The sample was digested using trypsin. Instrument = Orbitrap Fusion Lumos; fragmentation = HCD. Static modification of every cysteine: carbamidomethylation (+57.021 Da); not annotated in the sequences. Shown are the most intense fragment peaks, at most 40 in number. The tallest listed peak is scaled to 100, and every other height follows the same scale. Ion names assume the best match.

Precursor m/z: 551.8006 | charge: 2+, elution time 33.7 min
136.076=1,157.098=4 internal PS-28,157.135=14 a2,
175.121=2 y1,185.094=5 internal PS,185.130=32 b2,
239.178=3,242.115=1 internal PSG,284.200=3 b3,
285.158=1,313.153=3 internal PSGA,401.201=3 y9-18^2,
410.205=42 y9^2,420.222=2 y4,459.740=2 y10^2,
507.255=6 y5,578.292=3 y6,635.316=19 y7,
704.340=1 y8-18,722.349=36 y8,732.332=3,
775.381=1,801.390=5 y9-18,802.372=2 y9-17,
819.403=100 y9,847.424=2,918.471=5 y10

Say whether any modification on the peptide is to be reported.
None to report.

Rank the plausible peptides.
ALVPSGASTGSR (confidence 99%)

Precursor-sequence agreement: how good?
The m/z calculates to 551.7962, so the error is +8.0 ppm.

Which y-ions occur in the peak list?
y1, y4, y5, y6, y7, y8, y9 and y10.

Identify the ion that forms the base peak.
That peak, m/z 819.403, is y9: the last 9 residues (PSGASTGSR), charge 1+.